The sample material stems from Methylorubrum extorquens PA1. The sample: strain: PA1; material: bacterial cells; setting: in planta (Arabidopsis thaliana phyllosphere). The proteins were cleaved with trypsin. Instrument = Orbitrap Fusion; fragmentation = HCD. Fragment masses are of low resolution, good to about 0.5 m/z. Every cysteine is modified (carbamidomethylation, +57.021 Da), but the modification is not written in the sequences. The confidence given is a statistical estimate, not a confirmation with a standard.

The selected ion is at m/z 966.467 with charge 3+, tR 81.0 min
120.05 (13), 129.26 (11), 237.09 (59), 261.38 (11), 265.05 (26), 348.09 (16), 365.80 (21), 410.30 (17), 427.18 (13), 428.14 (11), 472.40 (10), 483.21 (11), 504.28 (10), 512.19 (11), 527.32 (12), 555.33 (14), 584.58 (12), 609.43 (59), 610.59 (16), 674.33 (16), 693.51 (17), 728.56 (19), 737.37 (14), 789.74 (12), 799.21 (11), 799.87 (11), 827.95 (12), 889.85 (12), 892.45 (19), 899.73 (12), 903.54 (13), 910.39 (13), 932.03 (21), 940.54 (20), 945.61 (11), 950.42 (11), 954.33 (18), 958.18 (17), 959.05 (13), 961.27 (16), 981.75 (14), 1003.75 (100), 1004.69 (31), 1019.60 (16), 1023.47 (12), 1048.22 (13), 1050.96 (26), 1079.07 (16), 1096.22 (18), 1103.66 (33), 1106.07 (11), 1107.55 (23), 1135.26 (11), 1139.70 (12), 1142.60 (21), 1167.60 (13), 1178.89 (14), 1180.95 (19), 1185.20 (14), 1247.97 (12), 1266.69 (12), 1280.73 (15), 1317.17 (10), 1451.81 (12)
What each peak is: 120.05 (immonium F); 237.09 (a2); 265.05 (b2); 348.09 (b3-H2O or y3-NH3); 512.19 (y4); 527.32 (y15³⁺); 609.43 (y5); 610.59 (y5 13C); 892.45 (b7 or b16-H2O²⁺); 1003.75 (y19²⁺); 1103.66 (y21²⁺); 1167.60 (y11); 1266.69 (y23²⁺); 1280.73 (y12); 1317.17 (y24²⁺); 1451.81 (y14)
Proposed peptide: TYTYYSIPEAEKNGLADSTALPFSMK (prob. 0.99)
Theoretical neutral mass: 2896.3841 Da
Bonds covered: 10 of 25
Observed mass: 2896.379 Da
Residues the ladder does not order: T1-Y2, S6-I7, P8-E11, N13-G14, A16-L21, F23-K26